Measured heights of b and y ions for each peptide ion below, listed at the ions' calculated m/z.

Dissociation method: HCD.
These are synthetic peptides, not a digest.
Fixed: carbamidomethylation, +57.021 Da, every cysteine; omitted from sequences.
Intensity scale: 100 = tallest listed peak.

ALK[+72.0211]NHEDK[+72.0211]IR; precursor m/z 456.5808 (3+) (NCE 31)
> 175.119 ... 16 "y1"
> 185.128 ... 11 "b2"
> 244.663 ... 1 "y3(2+)"
> 288.203 ... 2 "y2"
> 318.677 ... 1 "b5(2+)"
> 383.198 ... 1 "b6(2+)"
> 385.245 ... 2 "b3"
> 435.227 ... 26 "y6(2+)"
> 440.712 ... 1 "b7(2+)"
> 488.319 ... 6 "y3"
> 492.249 ... 20 "y7(2+)"
> 499.287 ... 1 "b4"
> 592.307 ... 100 "y8(2+)"
> 603.346 ... 13 "y4"
> 648.849 ... 27 "y9(2+)"
> 732.389 ... 26 "y5"
> 869.448 ... 10 "y6"
> 880.416 ... 1 "b7"
> 983.490 ... 6 "y7"
> 1183.607 ... 1 "y8"

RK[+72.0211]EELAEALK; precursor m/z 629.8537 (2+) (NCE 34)
> 147.113 ... 57 "y1"
> 260.197 ... 28 "y2"
> 331.234 ... 21 "y3"
> 357.224 ... 1 "b2"
> 364.701 ... 5 "b5(2+)"
> 400.219 ... 16 "b6(2+)"
> 460.277 ... 5 "y4"
> 464.740 ... 16 "b7(2+)"
> 486.267 ... 4 "b3"
> 500.259 ... 5 "b8(2+)"
> 531.314 ... 6 "y5"
> 615.310 ... 20 "b4"
> 644.398 ... 3 "y6"
> 728.394 ... 31 "b5"
> 799.431 ... 41 "b6"
> 928.473 ... 84 "b7"
> 999.511 ... 100 "b8"
> 1102.599 ... 3 "y9"
> 1112.595 ... 43 "b9"

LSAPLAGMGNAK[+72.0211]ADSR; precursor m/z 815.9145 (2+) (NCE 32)
> 175.119 ... 24 "y1"
> 201.123 ... 7 "b2"
> 262.151 ... 50 "y2"
> 272.160 ... 6 "b3"
> 369.213 ... 11 "b4"
> 377.178 ... 15 "y3"
> 445.720 ... 2 "y8(2+)"
> 448.215 ... 16 "y4"
> 482.297 ... 7 "b5"
> 511.240 ... 4 "y9(2+)"
> 539.751 ... 3 "y10(2+)"
> 553.334 ... 2 "b6"
> 575.269 ... 4 "y11(2+)"
> 631.812 ... 2 "y12(2+)"
> 648.331 ... 19 "y5"
> 680.338 ... 68 "y13(2+)"
> 715.856 ... 7 "y14(2+)"
> 719.368 ... 15 "y6"
> 728.859 ... 1 "b15(2+)"
> 741.396 ... 1 "b8"
> 798.418 ... 8 "b9"
> 833.411 ... 13 "y7"
> 890.433 ... 46 "y8"
> 912.461 ... 7 "b10"
> 1021.473 ... 18 "y9"
> 1078.495 ... 100 "y10"
> 1149.532 ... 61 "y11"
> 1262.616 ... 32 "y12"
> 1359.669 ... 23 "y13"

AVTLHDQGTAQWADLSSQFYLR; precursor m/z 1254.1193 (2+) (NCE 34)
> 171.113 ... 26 "b2"
> 175.119 ... 61 "y1"
> 272.160 ... 62 "b3"
> 288.203 ... 18 "y2"
> 451.266 ... 22 "y3"
> 522.303 ... 29 "b5"
> 598.335 ... 13 "y4"
> 637.330 ... 57 "b6"
> 726.393 ... 14 "y5"
> 765.389 ... 27 "b7"
> 813.425 ... 19 "y6"
> 822.410 ... 15 "b8"
> 900.457 ... 49 "y7"
> 994.495 ... 19 "b10"
> 1013.541 ... 100 "y8"
> 1062.001 ... 25 "y18(2+)"
> 1122.554 ... 30 "b11"
> 1128.568 ... 54 "y9"
> 1199.605 ... 65 "y10"
> 1385.685 ... 53 "y11"
> 1513.743 ... 37 "y12"
> 1584.781 ... 46 "y13"
> 1685.828 ... 13 "y14"
> 1742.850 ... 46 "y15"
> 1870.908 ... 28 "y16"
> 1985.935 ... 34 "y17"

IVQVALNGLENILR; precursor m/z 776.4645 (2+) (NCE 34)
> 175.119 ... 16 "y1"
> 213.160 ... 23 "b2"
> 288.203 ... 8 "y2"
> 341.218 ... 54 "b3"
> 401.287 ... 3 "y3"
> 440.287 ... 9 "b4"
> 464.764 ... 1 "y8(2+)"
> 511.324 ... 8 "b5"
> 515.330 ... 15 "y4"
> 521.306 ... 1 "y9(2+)"
> 624.408 ... 2 "b6"
> 644.373 ... 13 "y5"
> 757.457 ... 6 "y6"
> 795.472 ... 1 "b8"
> 814.478 ... 37 "y7"
> 928.521 ... 63 "y8"
> 1041.605 ... 60 "y9"
> 1112.642 ... 100 "y10"
> 1211.711 ... 50 "y11"
> 1339.769 ... 22 "y12"
> 1438.838 ... 1 "y13"

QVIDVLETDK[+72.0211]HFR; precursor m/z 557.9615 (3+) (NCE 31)
> 175.119 ... 47 "y1"
> 228.134 ... 33 "b2"
> 230.127 ... 18 "y3(2+)"
> 322.187 ... 51 "y2"
> 330.185 ... 40 "y4(2+)"
> 387.698 ... 8 "y5(2+)"
> 438.222 ... 86 "y6(2+)"
> 456.245 ... 6 "b4"
> 459.246 ... 60 "y3"
> 502.743 ... 45 "y7(2+)"
> 555.314 ... 2 "b5"
> 559.285 ... 90 "y8(2+)"
> 608.820 ... 33 "y9(2+)"
> 659.362 ... 49 "y4"
> 666.333 ... 60 "y10(2+)"
> 668.398 ... 2 "b6"
> 722.875 ... 25 "y11(2+)"
> 772.409 ... 1 "y12(2+)"
> 774.389 ... 50 "y5"
> 797.440 ... 1 "b7"
> 875.437 ... 100 "y6"
> 1004.480 ... 88 "y7"
> 1013.515 ... 3 "b9"
> 1117.564 ... 38 "y8"
> 1216.632 ... 3 "y9"
> 1331.659 ... 8 "y10"

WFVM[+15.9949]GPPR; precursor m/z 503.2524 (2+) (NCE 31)
> 175.119 ... 25 "y1"
> 272.172 ... 15 "y2"
> 287.144 ... 10 "y5(2+)"
> 334.155 ... 50 "b2"
> 336.679 ... 7 "y6(2+)"
> 369.224 ... 14 "y3"
> 410.213 ... 11 "y7(2+)"
> 426.246 ... 79 "y4"
> 433.223 ... 11 "b3"
> 573.281 ... 66 "y5"
> 580.259 ... 3 "b4"
> 637.280 ... 1 "b5"
> 672.350 ... 100 "y6"
> 734.333 ... 2 "b6"
> 819.418 ... 63 "y7"

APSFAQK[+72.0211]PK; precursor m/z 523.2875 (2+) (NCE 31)
> 147.113 ... 100 "y1"
> 169.097 ... 57 "b2"
> 244.166 ... 47 "y2"
> 256.129 ... 13 "b3"
> 322.192 ... 23 "y5(2+)"
> 403.198 ... 8 "b4"
> 444.282 ... 11 "y3"
> 474.235 ... 3 "b5"
> 487.769 ... 55 "y8(2+)"
> 572.340 ... 11 "y4"
> 602.293 ... 3 "b6"
> 643.377 ... 53 "y5"
> 790.446 ... 21 "y6"
> 802.409 ... 5 "b7"
> 877.478 ... 100 "y7"
> 974.531 ... 12 "y8"

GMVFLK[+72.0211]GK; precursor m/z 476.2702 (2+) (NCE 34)
> 147.113 ... 21 "y1"
> 189.069 ... 66 "b2"
> 204.134 ... 25 "y2"
> 288.138 ... 11 "b3"
> 332.705 ... 2 "y5(2+)"
> 404.250 ... 90 "y3"
> 435.206 ... 3 "b4"
> 517.334 ... 62 "y4"
> 664.403 ... 100 "y5"
> 763.471 ... 35 "y6"
> 805.428 ... 4 "b7"